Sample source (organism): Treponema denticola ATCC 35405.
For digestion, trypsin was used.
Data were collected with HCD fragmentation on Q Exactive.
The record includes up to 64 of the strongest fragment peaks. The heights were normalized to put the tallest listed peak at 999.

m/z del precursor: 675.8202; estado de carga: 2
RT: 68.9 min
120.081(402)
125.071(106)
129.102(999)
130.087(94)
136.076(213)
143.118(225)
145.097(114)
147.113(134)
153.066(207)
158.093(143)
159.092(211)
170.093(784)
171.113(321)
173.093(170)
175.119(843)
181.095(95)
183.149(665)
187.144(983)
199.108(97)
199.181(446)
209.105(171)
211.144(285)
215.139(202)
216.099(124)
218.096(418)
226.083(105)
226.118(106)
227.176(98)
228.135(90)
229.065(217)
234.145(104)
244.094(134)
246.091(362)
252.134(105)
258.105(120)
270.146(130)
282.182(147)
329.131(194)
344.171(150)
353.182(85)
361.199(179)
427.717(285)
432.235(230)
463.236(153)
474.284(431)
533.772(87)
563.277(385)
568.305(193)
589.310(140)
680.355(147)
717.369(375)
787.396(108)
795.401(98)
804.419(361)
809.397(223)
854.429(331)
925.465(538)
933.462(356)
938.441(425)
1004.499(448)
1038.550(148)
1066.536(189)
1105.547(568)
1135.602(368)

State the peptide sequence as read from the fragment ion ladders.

The precursor's neutral mass is 1349.626 Da, given m/z 675.8202 and charge 2+.

y ions, from the C-terminus, starting at water plus a proton (19.018):
y1 175.119: +156.101 = R
y2 361.199: +186.080 = W
y3 432.235: +71.036 = A
y4 563.277: +131.042 = M
y6 804.419: +241.142 = a gap consistent with L/I + Q
y7 933.462: +129.043 = E
y8 1004.499: +71.037 = A
y9 1105.547: +101.048 = T
Final y -> MH+: 245.09 = a gap consistent with M + N

That gives [245.09 Da]TAE[241.142 Da]MAWR; these steps do not settle the rest.

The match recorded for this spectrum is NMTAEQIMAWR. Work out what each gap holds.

245.09 Da is NM, whose residues add up to 245.083.
241.142 Da is QI, whose residues add up to 241.143.
The whole peptide comes to 1349.622 Da, against 1349.626 measured.

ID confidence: 0.99
Marked peaks: {"175.12": "y1", "361.20": "y2", "432.24": "y3", "563.28": "y4", "804.42": "y6", "933.46": "y7", "1004.50": "y8", "1105.55": "y9", "246.09": "b2", "158.09": "y1-NH3", "344.17": "y2-NH3", "787.40": "y6-NH3", "229.07": "b2-NH3", "329.13": "b3-H2O", "218.10": "a2", "159.09": "imm. W"}